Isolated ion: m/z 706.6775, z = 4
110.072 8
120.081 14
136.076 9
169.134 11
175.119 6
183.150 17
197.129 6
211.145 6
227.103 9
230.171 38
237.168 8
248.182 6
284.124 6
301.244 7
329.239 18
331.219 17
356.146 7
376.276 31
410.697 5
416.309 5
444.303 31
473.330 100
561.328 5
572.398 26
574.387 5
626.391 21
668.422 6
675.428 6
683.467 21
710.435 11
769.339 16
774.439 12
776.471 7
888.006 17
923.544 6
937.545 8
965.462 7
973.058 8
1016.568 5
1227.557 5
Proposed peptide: (tmt)-VPELPEK(tmt)PAPEEVAPVPIPK(tmt)
Assignment confidence: firm
Could also be: n/a
Mods: a TMT 6/10/11-plex tag on the N-terminus, a TMT 6/10/11-plex tag on K7 and a TMT 6/10/11-plex tag on K20
Elemental formula: C124[13C]12H222N25[15N]3O35
Calculated monoisotopic mass: 2822.6766 Da
Precursor mass error: +1.5 ppm
Bond coverage: 10 of 19
Protein match: Titin (TTN, Q8WZ42)
Position in protein: 10215-10234
Taxon: Homo sapiens
Peak identities: int(PV-CO) (169.134), int(LP-CO) (183.150), int(PV) (197.129), int(LP) (211.145), int(PE) (227.103), tag ion (230.171), y2++ (237.168), a1 (301.244), b1 (329.239), int(PEE) (356.146), y1 (376.276), y2 (473.330), b7++ (626.391), b4 (668.422), y4 (683.467), b9++ (710.435), b12++ (888.006), int(PELPEK(tmt)) (923.544), b13++ (937.545), b14++ (973.058)

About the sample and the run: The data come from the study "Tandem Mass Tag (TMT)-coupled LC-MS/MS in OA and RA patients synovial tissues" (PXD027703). Derived from Homo sapiens. Proteolysis was carried out with trypsin. The spectra come from Q Exactive, and fragmentation was by HCD.